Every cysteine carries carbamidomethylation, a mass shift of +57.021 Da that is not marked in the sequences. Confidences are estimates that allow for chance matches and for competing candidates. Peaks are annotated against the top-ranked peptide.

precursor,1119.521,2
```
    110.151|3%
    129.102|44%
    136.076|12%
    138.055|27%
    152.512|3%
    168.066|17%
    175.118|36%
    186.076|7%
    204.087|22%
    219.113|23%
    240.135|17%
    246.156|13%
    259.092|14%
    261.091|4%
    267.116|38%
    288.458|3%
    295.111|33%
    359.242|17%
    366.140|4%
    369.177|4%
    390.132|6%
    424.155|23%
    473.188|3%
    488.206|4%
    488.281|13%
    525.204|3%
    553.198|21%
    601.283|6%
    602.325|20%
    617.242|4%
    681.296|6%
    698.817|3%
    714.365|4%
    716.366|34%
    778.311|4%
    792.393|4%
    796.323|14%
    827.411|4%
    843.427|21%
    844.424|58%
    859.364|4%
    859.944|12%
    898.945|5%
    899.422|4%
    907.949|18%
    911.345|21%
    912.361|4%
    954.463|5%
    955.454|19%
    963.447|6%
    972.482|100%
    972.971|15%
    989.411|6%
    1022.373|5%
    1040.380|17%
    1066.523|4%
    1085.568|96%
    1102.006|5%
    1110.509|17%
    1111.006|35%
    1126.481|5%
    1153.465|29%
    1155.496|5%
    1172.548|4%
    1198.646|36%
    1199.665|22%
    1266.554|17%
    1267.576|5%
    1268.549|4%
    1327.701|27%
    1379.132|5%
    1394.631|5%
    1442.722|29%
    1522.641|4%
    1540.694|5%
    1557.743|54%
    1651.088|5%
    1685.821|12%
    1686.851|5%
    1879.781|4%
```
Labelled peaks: 175.118 = y(1) | 246.156 = y(2) | 359.242 = y(3) | 488.281 = y(4) | 602.325 = y(5) | 716.366 = y(6) | 844.424 = y(7) | 972.482 = y(8) | 1085.568 = y(9) | 1198.646 = y(10) | 1327.701 = y(11) | 1442.722 = y(12) | 1557.743 = y(13) | 1685.821 = y(14) | 843.427 = y(14)++ | 907.949 = y(15)++ | 295.111 = b(2) | 424.155 = b(3) | 553.198 = b(4) | 681.296 = b(5) | 796.323 = b(6) | 911.345 = b(7) | 1040.380 = b(8) | 1153.465 = b(9) | 1266.554 = b(10) | 1394.631 = b(11) | 1879.781 = b(15) | 827.411 = y(7)-NH3 | 954.463 = y(8)-H2O | 955.454 = y(8)-NH3 | 1540.694 = y(13)-NH3 | 898.945 = y(15)-H2O++ | 899.422 = y(15)-NH3++ | 963.447 = y(16)-H2O++ | 778.311 = b(6)-H2O | 1022.373 = b(8)-H2O | 267.116 = a(2) | 525.204 = a(4) | 1110.509 = p-H2O++ | 1111.006 = p-NH3++ | 259.092 = EE internal | 261.091 = ME internal | 390.132 = MEE internal | 473.188 = DDEI internal | 136.076 = immonium Y
Top hit: YMEEKDDEILQQNNELAR
ID confidence: near certain, 99%
Modified residues: none; Formula: C93H148N26O36S; Monoisotopic mass: 2237.0270 Da; Matched intensity: 76%; From protein: Coiled-coil domain-containing protein 42 (CCDC42, Q96M95); Position in protein: 206-223; Measured neutral mass: 2237.027 Da; Order not fixed by the main ion series: Y1-M2

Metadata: The sample comes from Homo sapiens. The sample: material: ejaculated spermatozoa. The proteins underwent trypsin digestion. Fragmentation mode: HCD.